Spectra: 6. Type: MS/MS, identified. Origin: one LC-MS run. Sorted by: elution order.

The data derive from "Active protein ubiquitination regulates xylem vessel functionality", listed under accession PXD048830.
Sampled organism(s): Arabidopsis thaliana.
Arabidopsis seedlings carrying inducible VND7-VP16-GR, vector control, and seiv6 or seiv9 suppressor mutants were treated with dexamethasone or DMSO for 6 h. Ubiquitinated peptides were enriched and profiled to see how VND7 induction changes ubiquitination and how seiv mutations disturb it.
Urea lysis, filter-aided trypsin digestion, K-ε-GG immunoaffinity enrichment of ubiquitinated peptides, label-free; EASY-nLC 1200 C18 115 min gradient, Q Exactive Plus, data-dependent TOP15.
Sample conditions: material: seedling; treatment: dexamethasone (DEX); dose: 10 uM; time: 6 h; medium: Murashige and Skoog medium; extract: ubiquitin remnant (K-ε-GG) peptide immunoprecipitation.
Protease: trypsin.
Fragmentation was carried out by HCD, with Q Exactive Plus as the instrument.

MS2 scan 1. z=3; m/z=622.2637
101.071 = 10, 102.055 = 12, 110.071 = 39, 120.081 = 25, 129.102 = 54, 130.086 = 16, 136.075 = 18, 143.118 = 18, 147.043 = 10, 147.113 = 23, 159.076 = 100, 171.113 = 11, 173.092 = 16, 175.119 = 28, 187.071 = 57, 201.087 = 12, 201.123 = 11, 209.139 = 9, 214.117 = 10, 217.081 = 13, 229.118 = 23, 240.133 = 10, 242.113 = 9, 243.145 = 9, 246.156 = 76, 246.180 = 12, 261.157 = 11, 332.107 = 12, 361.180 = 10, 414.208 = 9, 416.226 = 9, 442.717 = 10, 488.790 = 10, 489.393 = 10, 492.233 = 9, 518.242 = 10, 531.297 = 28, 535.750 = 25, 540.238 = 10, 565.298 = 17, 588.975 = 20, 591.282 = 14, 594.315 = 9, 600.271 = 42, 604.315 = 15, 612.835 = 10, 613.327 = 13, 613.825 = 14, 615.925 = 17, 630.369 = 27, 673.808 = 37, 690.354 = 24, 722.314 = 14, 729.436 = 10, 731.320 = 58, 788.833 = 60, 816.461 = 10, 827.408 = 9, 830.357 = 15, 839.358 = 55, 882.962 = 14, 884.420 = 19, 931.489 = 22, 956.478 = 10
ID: DATDDFEDAGHSK(+114.04)DAR at M+1
ID confidence: very strong, 99%
Molecular formula: C74H110N24O33
Peaks accounted for: {"102.06": "immonium E", "110.07": "immonium H", "120.08": "immonium F", "159.08": "a2", "173.09": "int AT", "175.12": "y1", "187.07": "b2", "217.08": "int TD", "246.16": "y2", "332.11": "int TDD", "361.18": "y3", "414.21": "y6 2+", "442.72": "y7 2+", "535.75": "y9 2+", "600.27": "y10 2+", "615.93": "precursor-H2O 3+", "673.81": "y11 2+", "690.35": "y5", "722.31": "y12-H2O 2+", "731.32": "y12 2+", "788.83": "y13 2+", "827.41": "y6", "830.36": "y14-H2O 2+", "839.36": "y14 2+", "884.42": "y7"}

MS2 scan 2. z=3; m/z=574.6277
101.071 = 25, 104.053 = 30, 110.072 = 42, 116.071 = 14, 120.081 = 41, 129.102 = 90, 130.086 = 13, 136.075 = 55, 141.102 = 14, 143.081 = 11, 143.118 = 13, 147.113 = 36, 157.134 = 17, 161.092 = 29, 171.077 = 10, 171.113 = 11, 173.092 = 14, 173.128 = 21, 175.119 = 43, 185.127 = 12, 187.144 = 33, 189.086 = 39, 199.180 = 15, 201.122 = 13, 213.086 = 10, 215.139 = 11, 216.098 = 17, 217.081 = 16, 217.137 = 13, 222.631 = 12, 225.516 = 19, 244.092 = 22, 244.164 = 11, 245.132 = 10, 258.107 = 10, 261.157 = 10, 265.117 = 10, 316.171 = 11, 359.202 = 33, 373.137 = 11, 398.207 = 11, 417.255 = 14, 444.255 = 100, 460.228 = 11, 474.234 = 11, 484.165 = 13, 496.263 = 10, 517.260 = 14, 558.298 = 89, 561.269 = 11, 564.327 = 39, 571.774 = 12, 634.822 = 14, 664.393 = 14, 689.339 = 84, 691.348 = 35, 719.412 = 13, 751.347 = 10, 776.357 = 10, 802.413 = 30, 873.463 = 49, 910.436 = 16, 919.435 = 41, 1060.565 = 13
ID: TSSSGK(+114.04)SVAIMNPATR at M+1
ID confidence: strong, 90%
Molecular formula: C69H121N23O26S
Peaks accounted for: {"104.05": "immonium M", "161.09": "a2", "171.08": "b2-H2O", "175.12": "y1", "189.09": "b2", "222.63": "y4 2+", "258.11": "b3-H2O", "316.17": "int AIM", "444.26": "y4", "460.23": "b9 2+", "558.30": "y5", "689.34": "y6", "873.46": "y8"}

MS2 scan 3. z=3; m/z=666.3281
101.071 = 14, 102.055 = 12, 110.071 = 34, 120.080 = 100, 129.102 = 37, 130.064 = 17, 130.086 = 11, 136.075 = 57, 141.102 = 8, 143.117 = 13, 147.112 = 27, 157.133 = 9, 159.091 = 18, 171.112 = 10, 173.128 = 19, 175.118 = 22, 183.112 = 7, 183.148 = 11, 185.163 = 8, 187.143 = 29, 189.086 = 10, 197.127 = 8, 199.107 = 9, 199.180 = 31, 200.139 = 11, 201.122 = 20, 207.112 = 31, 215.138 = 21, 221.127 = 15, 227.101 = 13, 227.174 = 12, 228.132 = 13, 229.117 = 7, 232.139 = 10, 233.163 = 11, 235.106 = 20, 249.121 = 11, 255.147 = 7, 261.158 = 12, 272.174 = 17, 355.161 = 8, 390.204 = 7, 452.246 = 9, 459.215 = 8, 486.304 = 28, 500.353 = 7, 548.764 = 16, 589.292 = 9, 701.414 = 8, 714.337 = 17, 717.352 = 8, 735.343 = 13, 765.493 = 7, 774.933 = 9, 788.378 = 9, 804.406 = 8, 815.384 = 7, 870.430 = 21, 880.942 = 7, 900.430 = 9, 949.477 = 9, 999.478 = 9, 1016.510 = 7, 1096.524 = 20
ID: DTK(+114.04)VNLDPEGVFDFSAK at M+1
ID confidence: strong, 90%
Molecular formula: C88H134N22O31
Peaks accounted for: {"102.06": "immonium E", "120.08": "immonium F", "129.10": "y1-H2O", "130.09": "y1-NH3", "147.11": "y1", "189.09": "a2", "200.14": "y2-H2O", "201.12": "y2-NH3", "452.25": "y4", "459.22": "b3", "548.76": "y10 2+", "714.34": "y6", "870.43": "y8", "900.43": "b7", "999.48": "y9", "1096.52": "y10"}

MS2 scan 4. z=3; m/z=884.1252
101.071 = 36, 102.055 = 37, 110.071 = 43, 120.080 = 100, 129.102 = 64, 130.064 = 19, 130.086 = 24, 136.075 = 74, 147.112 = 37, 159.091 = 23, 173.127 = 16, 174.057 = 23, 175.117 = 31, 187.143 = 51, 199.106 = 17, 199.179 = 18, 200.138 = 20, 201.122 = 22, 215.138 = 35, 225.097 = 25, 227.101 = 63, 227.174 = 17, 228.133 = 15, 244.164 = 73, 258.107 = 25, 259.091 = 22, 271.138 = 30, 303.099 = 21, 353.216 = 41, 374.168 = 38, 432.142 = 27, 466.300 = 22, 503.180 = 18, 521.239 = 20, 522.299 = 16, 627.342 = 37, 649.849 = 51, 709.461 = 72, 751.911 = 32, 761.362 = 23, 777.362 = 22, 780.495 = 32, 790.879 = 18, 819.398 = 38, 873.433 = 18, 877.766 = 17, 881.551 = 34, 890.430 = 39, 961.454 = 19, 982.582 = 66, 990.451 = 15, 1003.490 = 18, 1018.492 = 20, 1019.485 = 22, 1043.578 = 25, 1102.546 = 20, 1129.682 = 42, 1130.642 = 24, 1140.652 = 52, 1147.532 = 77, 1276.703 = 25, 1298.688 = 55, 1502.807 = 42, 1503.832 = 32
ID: IK(+114.04)GYGDAAQEPEFFTTAPALAIPK at M+1
ID confidence: very strong, 99%
Molecular formula: C122H185N29O37
Peaks accounted for: {"101.07": "immonium Q", "102.06": "immonium E", "120.08": "immonium F", "129.10": "y1-H2O", "130.09": "y1-NH3", "136.08": "immonium Y", "147.11": "y1", "244.16": "y2", "258.11": "int DAA", "271.14": "int AAQ", "353.22": "int APAL", "374.17": "int PEF", "466.30": "int PALAI", "521.24": "int PEFF", "709.46": "y7", "751.91": "y14 2+", "780.50": "y8", "819.40": "b7", "881.55": "y9", "890.43": "b8", "982.58": "y10", "1018.49": "b9", "1019.49": "b18 2+", "1102.55": "b20-H2O 2+", "1147.53": "b10", "1502.81": "y14"}

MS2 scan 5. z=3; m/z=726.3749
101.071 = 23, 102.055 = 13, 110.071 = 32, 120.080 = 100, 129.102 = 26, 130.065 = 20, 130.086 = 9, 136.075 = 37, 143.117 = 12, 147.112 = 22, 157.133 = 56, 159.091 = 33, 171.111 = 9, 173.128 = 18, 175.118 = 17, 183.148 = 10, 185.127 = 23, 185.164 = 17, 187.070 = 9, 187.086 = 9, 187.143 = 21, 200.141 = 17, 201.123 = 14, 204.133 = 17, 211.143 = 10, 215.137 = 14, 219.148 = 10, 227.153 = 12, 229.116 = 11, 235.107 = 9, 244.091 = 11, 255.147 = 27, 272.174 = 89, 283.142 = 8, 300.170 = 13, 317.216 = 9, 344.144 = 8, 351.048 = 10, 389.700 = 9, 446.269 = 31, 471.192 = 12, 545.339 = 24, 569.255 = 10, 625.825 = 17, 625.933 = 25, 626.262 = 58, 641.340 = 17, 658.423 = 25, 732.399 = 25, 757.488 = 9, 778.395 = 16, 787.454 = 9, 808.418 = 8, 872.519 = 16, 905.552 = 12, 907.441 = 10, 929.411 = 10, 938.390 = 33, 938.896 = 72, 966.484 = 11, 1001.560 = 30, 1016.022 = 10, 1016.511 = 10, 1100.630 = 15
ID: AIQDTDVDAFVEDVLVK(+114.04)GK at M+1
ID confidence: very strong, 99%
Molecular formula: C95H154N24O34
Peaks accounted for: {"101.07": "immonium Q", "102.06": "immonium E", "120.08": "immonium F", "129.10": "y1-H2O", "130.09": "y1-NH3", "147.11": "y1", "157.13": "a2", "185.13": "b2", "204.13": "y2", "344.14": "int VED", "446.27": "y3", "545.34": "y4", "658.42": "y5", "757.49": "y6", "872.52": "y7", "929.41": "b9", "1001.56": "y8", "1100.63": "y9"}

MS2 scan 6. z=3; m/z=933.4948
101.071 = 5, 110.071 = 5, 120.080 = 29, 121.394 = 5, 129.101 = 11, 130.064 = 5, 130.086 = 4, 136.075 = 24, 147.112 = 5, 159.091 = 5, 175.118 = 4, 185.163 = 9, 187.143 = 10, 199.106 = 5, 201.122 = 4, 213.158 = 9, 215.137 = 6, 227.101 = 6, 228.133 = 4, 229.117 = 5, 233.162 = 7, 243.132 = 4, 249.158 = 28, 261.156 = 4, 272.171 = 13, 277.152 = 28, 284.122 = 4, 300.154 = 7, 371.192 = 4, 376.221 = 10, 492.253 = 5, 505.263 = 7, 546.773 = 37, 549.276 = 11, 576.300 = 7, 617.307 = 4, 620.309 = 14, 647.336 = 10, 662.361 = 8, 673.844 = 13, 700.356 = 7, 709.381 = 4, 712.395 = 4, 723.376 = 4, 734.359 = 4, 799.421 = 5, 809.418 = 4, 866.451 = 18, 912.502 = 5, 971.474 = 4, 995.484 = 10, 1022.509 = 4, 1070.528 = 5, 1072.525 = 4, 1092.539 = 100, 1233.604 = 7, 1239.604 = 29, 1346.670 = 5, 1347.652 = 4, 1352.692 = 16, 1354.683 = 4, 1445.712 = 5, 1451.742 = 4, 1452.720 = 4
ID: YIVEAASK(+114.04)GAELVLFPEGFIGGYPR at M+1
ID confidence: very strong, 99%
Molecular formula: C131H197N31O37
Peaks accounted for: {"120.08": "immonium F", "136.08": "immonium Y", "175.12": "y1", "185.16": "int IV-CO", "199.11": "int PE-CO", "201.12": "int VE-CO", "213.16": "int IV", "215.14": "int EL-CO", "227.10": "int PE", "228.13": "int IGG", "229.12": "int VE", "233.16": "int LF-CO", "243.13": "int EL", "249.16": "a2", "261.16": "int LF", "272.17": "y2", "277.15": "b2", "284.12": "int PEG", "300.15": "int VEA", "371.19": "int VEAA", "376.22": "b3", "492.25": "y4", "505.26": "b4", "546.77": "y10 2+", "549.28": "y5", "576.30": "b5", "617.31": "b11 2+", "620.31": "y11 2+", "647.34": "b6", "662.36": "y6", "673.84": "b12 2+", "723.38": "b13 2+", "734.36": "b7", "809.42": "y7", "866.45": "y8", "995.48": "y9", "1092.54": "y10", "1233.60": "b11", "1239.60": "y11", "1346.67": "b12", "1352.69": "y12", "1451.74": "y13"}